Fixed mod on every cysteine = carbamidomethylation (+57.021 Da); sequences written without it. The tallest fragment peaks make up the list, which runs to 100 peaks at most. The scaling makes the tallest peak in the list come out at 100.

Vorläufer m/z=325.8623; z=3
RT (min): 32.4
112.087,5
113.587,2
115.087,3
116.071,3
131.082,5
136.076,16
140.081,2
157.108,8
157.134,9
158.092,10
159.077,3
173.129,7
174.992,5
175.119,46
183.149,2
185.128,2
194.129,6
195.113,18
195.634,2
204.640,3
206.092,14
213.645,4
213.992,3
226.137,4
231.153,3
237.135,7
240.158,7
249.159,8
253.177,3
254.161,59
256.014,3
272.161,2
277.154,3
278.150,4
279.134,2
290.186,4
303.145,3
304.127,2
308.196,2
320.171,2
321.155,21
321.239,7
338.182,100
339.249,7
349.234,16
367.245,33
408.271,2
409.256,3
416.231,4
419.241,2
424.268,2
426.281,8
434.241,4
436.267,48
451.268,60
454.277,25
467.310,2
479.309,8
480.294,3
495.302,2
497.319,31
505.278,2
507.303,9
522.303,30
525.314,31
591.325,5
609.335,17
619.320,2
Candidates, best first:
* RPLSALYR (very high)
Modified residues: none; Molecular formula: C44H74N14O11; Source protein: RNA-binding Raly-like protein (RALYL, Q86SE5); Position in protein: 104-111; Protein's organism: Homo sapiens; Residues whose order the peaks leave open: R1-P2
Peak labels: 112.087 -> immonium R-NH3 | 131.082 -> SA-CO internal | 136.076 -> immonium Y | 157.108 -> y1-H2O | 157.134 -> AL-CO internal | 158.092 -> y1-NH3 | 159.077 -> SA internal | 175.119 -> y1 | 185.128 -> AL internal | 226.137 -> y3++ | 237.135 -> b2-NH3 | 249.159 -> LY-CO internal | 254.161 -> b2 | 272.161 -> LSA internal | 277.154 -> LY internal | 320.171 -> y2-H2O | 321.155 -> y2-NH3 | 338.182 -> y2 | 339.249 -> a3 | 349.234 -> b3-H2O | 367.245 -> b3 | 426.281 -> a4 | 434.241 -> y3-NH3 | 436.267 -> b4-H2O | 451.268 -> y3 | 454.277 -> b4 | 497.319 -> a5 | 505.278 -> y4-NH3 | 507.303 -> b5-H2O | 522.303 -> y4 | 525.314 -> b5 | 591.325 -> y5-H2O | 609.335 -> y5

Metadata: The biological source of the sample is Homo sapiens. Protease for the digest: trypsin. Fragmentation type: HCD.